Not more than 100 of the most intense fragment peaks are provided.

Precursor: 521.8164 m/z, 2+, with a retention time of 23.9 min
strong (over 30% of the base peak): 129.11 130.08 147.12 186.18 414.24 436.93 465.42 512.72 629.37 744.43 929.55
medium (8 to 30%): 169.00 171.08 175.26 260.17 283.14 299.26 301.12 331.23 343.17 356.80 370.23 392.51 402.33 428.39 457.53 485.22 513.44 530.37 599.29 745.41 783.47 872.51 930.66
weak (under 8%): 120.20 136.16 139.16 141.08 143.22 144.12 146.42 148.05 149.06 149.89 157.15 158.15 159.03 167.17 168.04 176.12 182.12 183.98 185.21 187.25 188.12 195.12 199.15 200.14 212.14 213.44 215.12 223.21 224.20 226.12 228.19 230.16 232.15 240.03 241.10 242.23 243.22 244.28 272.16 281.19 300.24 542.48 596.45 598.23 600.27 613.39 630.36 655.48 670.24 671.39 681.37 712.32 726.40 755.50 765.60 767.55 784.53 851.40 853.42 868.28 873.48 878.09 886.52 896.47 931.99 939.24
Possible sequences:
  IGKDVQAAIK, 0.99
Mass error: +0.0 ppm | Intensity explained: 65% | Observed mass: 1041.618 Da | Order taken from the database: none
Identified fragments:
- y1-H2O, 129.11
- a2, 143.22
- y1, 147.12
- b2, 171.08
- y2-H2O, 242.23
- y2-NH3, 243.22
- y2, 260.17
- b3-H2O, 281.19
- b3, 299.26
- y3, 331.23
- b7²⁺, 356.80
- y4, 402.33
- b4, 414.24
- y8²⁺, 436.93
- y9²⁺, 465.42
- precursor-H2O²⁺, 512.72
- y5, 530.37
- a6, 613.39
- y6, 629.37
- y6 13C, 630.36
- b7, 712.32
- y7-H2O, 726.40
- y7, 744.43
- y7 13C, 745.41
- b8, 783.47
- b8 13C, 784.53
- y8, 872.51
- y8 13C, 873.48
- b9, 896.47
- y9, 929.55
- y9 13C, 930.66

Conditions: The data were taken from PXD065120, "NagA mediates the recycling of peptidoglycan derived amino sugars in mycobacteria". The sample was taken from Mycolicibacterium smegmatis. The sample: material: whole cells; medium: Middlebrook 7H9; time: mid-exponential phase (OD600 0.8); genotype: nagA deletion mutant. The digest was prepared with trypsin. For these measurements the instrument was Orbitrap Fusion. Expect fragment mass errors of up to 0.5 m/z.